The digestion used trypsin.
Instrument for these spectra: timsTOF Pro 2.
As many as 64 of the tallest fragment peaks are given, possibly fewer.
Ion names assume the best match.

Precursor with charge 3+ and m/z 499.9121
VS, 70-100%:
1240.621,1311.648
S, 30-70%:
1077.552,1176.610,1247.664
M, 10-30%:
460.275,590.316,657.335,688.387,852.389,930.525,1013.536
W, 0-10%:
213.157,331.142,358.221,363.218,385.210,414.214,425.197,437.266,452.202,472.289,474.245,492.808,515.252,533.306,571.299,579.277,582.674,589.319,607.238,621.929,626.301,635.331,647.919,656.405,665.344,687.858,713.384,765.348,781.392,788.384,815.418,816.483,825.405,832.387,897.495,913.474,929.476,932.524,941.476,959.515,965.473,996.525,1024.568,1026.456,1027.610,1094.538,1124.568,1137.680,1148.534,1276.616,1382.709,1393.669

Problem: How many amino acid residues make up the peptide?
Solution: Length: 13 residues.

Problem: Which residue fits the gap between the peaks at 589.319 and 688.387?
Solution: Peak-to-peak difference 99.068; matches valine (V), residue mass 99.068.

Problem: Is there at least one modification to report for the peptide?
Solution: Yes, the peptide has oxidation on M5.

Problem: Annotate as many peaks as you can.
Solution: 414.21 y10^3, 460.28 y4, 589.32 y5, 688.39 y6, 816.48 y7, 930.53 y8, 1077.55 y9, 1240.62 y10, 1247.66 y11-64, 1311.65 y11, 1382.71 y12

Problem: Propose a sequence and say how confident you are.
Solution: DAAYM[+15.9949]NKVELEAK (99%)